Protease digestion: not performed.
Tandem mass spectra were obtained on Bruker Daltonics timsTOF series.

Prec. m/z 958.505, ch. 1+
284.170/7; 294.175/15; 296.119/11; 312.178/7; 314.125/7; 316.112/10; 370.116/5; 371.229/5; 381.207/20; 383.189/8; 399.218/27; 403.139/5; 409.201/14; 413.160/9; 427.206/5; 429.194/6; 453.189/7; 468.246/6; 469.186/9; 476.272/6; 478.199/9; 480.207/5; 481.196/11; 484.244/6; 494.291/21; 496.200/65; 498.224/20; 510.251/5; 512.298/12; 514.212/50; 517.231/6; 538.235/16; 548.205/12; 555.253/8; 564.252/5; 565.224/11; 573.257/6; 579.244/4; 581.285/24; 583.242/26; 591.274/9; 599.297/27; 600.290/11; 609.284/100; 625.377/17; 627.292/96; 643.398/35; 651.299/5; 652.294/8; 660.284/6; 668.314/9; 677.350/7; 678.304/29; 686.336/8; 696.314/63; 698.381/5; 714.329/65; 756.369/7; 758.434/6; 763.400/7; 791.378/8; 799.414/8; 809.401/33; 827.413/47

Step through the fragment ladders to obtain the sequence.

The 1+ precursor ion, m/z 958.505, has neutral mass 957.498 Da.

b-ion ladder, read starting at the N-terminus, from a single proton (1.007):
b(n) 316.112: +315.105 = maybe E + W; order not shown
b(n) 413.160: +97.048 = P
b(n) 514.212: +101.052 = T
b(n) 627.292: +113.080 = L/I
b(n) 714.329: +87.037 = S
b(n) 827.413: +113.084 = L/I
The whole peptide (MH+ - H2O) lies 113.08 above the last b ion, matching L/I

Partial sequence: [gap 315.105]PTLSLL. L = Leu or Ile.

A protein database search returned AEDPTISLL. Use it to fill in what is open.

315.105: AED, 315.107 by calculation
The whole peptide comes to 957.502 Da, against 957.498 measured.

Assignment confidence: 99%
Labelled peaks:
ion	m/z
b3	316.112
internal PTIS	399.218
b4	413.160
b5-H2O	496.200
internal PTISL	512.298
b5	514.212
a6	599.297
a6 iso1	600.290
b6-H2O	609.284
y6-H2O	625.377
b6	627.292
y6	643.398
a7	686.336
b7-H2O	696.314
b7	714.329
y7	758.434
a8	799.414
b8-H2O	809.401
b8	827.413